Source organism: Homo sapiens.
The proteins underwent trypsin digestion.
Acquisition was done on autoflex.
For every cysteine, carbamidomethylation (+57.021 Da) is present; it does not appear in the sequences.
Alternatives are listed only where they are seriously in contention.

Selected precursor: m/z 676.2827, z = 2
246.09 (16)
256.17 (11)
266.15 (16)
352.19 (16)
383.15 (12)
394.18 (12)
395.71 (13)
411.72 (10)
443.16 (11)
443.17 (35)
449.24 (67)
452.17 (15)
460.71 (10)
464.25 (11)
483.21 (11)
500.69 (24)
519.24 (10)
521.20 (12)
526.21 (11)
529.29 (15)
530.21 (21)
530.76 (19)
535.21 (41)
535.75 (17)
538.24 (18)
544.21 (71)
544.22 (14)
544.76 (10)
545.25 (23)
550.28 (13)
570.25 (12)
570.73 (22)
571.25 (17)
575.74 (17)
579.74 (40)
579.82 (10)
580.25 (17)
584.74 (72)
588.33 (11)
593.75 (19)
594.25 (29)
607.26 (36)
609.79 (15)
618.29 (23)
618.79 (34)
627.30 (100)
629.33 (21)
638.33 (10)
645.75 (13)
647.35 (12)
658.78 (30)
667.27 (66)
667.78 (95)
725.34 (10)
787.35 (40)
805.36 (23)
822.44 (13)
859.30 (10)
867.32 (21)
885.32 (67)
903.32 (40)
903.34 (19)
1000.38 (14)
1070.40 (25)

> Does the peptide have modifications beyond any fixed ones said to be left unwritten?
Yes - phosphorylation on S5.

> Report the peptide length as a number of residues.
It has 11 residues.

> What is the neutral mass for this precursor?
Take the m/z, subtract 1.00728, multiply what remains by 2, and you get 1350.551 Da.

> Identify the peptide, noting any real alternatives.
ERDHS[Phospho]PTPSVF, 99%

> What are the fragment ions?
[(352.19, "y3"), (449.24, "y4"), (550.28, "y5"), (538.24, "b4"), (903.34, "b7"), (452.17, "b7²⁺"), (1000.38, "b8"), (500.69, "b8²⁺"), (544.21, "b9²⁺"), (593.75, "b10²⁺"), (629.33, "y6-H2O"), (521.20, "b4-NH3"), (607.26, "b5-H3PO4"), (805.36, "b7-H3PO4"), (885.32, "b7-H2O"), (443.17, "b7-H2O²⁺"), (1070.40, "b9-NH3"), (535.21, "b9-H2O²⁺"), (544.76, "b10-H3PO4²⁺"), (584.74, "b10-H2O²⁺"), (627.30, "precursor-H3PO4²⁺"), (667.27, "precursor-H2O²⁺"), (667.78, "precursor-H2O²⁺ iso1")]

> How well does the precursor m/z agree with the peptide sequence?
m/z (calc) = 676.2875; error = -7.2 ppm.

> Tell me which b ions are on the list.
b4, b7, b8, b9 and b10.

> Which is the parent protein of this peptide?
Pre-mRNA 3'-end-processing factor FIP1 (FIP1L1, Q6UN15), residues 488 to 498.